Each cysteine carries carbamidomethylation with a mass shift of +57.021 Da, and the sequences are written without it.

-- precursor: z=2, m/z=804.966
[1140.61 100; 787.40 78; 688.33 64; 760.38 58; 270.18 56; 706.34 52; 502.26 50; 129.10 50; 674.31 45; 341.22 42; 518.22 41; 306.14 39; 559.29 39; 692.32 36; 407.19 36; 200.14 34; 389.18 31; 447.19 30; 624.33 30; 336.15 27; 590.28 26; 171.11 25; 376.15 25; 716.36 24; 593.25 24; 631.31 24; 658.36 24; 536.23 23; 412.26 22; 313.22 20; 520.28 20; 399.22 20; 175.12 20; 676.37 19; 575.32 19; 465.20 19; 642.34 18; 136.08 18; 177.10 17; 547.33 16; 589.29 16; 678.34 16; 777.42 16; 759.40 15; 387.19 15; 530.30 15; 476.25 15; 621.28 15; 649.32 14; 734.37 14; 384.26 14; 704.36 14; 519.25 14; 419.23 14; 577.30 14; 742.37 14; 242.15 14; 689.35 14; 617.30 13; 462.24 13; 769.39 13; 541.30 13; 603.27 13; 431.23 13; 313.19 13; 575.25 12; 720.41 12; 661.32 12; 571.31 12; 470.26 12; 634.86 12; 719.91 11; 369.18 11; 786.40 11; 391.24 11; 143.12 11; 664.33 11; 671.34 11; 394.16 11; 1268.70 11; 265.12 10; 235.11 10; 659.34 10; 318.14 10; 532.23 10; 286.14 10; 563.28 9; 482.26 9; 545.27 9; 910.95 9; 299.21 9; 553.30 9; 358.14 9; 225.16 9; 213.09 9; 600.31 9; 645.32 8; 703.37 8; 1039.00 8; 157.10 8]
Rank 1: AVVAKPEIVLSPEEK
Est. probability: 90%
Molecular formula: C73H125N17O23
Calculated monoisotopic mass: 1607.9134 Da
Explained intensity: 18%
Cleavages seen: 5 of 14
Precursor neutral mass: 1607.917 Da
Peak identities: y1-H2O 129.10, a2 143.12, b2 171.11, b3 270.18, a4 313.22, b4 341.22, y3-H2O 387.19, y5 589.29, y11++ 634.86, y13++ 719.91, y13++ iso1 720.41, y10 1140.61, y11 1268.70

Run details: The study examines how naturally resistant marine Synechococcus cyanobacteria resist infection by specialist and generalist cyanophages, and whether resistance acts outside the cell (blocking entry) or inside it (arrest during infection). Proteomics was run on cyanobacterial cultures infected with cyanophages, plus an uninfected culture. Conditions of this sample: organism: Synechococcus; treatment: uninfected. The proteins had been digested by trypsin. MS instrument: Q Exactive | fragmentation: HCD.